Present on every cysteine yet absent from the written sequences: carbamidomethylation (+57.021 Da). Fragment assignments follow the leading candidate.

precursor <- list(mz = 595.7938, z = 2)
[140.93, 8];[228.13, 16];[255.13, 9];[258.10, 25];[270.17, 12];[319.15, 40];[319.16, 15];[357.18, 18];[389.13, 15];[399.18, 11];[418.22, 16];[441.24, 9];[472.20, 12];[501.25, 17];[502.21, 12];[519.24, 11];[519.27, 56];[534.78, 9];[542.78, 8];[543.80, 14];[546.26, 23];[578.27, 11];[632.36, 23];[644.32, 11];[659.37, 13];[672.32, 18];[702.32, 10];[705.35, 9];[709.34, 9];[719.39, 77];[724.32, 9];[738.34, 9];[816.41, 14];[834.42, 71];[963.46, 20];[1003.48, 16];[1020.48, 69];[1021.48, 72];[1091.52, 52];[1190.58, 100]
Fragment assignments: y3 +DGK = 319.16, y5 +TV = 519.27, y6 +I = 632.36, y7 +S = 719.39, y8 +D = 834.42, y9 +E = 963.46, y10 +G = 1020.48, y11 +A = 1091.52, y11 2+ = 546.26, b4 = 357.18, b5 +D = 472.20, b7 +SI = 672.32, y8-H2O = 816.41, a7 = 644.32, int(GEDS) = 389.13, y10 isotope = 1021.48
Sequence: VAGEDSITVDGK [99%]
Modifications: none | Chemical formula: C49H83N13O21 | Calculated mass: 1189.5826 Da | Error: -8.1 ppm | Matched intensity: 58% | Bond coverage: 8 of 11 | Termini: one end was not made by the enzyme | Residues the ladder does not order: T8-V9, D10-K12

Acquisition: The peptides result from digestion with trypsin.